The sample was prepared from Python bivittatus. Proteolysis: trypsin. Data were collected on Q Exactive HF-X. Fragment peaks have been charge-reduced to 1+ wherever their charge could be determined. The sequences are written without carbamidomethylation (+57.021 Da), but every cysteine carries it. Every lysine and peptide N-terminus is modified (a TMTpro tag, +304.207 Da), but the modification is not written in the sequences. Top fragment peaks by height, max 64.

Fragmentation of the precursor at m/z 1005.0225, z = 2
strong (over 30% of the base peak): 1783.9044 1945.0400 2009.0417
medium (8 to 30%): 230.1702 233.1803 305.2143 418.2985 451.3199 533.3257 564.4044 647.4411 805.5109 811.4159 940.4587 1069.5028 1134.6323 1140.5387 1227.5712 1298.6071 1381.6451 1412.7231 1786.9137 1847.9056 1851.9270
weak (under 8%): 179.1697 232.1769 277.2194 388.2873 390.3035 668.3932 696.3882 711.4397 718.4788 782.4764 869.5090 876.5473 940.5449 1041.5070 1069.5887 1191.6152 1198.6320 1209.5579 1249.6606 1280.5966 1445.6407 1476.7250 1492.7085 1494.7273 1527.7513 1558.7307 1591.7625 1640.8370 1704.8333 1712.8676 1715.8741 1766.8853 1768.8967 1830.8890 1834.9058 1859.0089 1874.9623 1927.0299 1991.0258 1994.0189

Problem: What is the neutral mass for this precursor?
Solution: 2008.030 Da, which is the difference m/z − 1.00728 multiplied by 2.

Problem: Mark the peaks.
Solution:
305.21	intact tag
390.30	a1
418.30	b1
451.32	y1
533.33	b2
564.40	y2
647.44	y3-CH4SO
668.39	a3
696.39	b3
711.44	y3
718.48	y4-CH4SO
782.48	y4
805.51	y5-CH4SO
811.42	b4
869.51	y5
876.55	y6-CH4SO
940.46	b5
940.54	y6
1041.51	a6
1069.50	b6
1069.59	y7
1134.63	y8-CH4SO
1140.54	b7
1198.63	y8
1209.56	b8-H2O
1227.57	b8
1249.66	y9-CH4SO
1280.60	b9-H2O
1298.61	b9
1381.65	b10-CH4SO
1412.72	y10-CH4SO
1445.64	b10
1476.73	y10
1494.73	b11-CH4SO
1527.75	y11-CH4SO
1558.73	b11
1591.76	y11
2009.04	prec

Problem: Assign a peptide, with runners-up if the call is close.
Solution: LDYDEEASAM[Oxidation]LK - almost certain, 99%